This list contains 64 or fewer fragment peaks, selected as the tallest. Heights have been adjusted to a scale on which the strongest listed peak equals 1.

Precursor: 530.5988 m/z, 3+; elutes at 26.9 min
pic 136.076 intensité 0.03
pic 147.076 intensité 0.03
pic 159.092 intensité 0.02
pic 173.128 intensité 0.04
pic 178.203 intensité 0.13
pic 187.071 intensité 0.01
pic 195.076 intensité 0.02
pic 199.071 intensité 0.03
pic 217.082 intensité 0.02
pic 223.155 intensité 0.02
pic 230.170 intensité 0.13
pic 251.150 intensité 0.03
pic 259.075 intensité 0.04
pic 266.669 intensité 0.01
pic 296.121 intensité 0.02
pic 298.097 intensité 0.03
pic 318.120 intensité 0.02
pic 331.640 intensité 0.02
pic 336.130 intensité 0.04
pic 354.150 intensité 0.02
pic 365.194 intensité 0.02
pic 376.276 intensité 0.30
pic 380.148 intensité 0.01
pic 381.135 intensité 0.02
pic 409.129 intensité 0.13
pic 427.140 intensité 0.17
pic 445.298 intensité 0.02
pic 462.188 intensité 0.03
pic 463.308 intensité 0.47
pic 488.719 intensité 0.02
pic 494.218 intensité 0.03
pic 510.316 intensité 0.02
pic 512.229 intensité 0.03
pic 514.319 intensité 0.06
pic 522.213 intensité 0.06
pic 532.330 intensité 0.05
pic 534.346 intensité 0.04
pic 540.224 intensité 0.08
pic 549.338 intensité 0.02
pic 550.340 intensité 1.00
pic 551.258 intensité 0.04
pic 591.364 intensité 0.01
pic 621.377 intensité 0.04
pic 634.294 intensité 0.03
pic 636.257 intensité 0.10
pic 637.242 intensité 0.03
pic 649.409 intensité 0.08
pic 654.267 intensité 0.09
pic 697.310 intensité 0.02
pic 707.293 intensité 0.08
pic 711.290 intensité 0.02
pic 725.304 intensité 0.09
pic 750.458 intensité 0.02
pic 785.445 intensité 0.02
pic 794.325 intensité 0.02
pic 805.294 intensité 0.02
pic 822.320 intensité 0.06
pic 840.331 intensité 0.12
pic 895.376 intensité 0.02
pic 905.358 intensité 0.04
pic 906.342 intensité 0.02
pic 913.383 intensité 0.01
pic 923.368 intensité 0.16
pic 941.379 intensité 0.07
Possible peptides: {"EC[Carbamidomethyl]HLNADTVSSK[TMT6plex]": "99%"}
Theoretical neutral mass: 1588.7718 Da; Precursor error: +1.7 ppm; Explained intensity: 80%; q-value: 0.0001; Protein: AP-2 complex subunit beta (Ap2b1, Q9DBG3); Neutral mass: 1588.775 Da; Stretches of unproven order: E1-H3
Assignments:
376.276,y1 +K[TMT6plex]
463.308,y2 +S
550.340,y3 +S
649.409,y4 +V
750.458,y5 +T
427.140,b3 +EC[Carbamidomethyl]H
540.224,b4 +L
654.267,b5 +N
725.304,b6 +A
840.331,b7 +D
941.379,b8 +T
445.298,y2-H2O
223.155,y2-H2O^2
532.330,y3-H2O
266.669,y3-H2O^2
409.129,b3-H2O
522.213,b4-H2O
636.257,b5-H2O
637.242,b5-NH3
707.293,b6-H2O
354.150,b6-H2O^2
822.320,b7-H2O
923.368,b8-H2O
462.188,b8-H2O^2
512.229,a4
697.310,a6
913.383,a8
187.071,internal AD
199.071,internal DT-H2O
217.082,internal DT
251.150,internal HL
298.097,internal C[Carbamidomethyl]H
365.194,internal HLN
230.170,whole tag

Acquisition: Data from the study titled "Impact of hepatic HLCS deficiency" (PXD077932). Species: Mus musculus. Sample details: run type: fraction series; material: liver; genotype: Hlcs floxed; time: 24 h fasted; tmt mix: eGFP-injected control and iCre-injected Hlcs liver knockout; fraction: 5. The protease used was trypsin. The peptide ions were fragmented by HCD; the mass spectrometer was Orbitrap Fusion Lumos.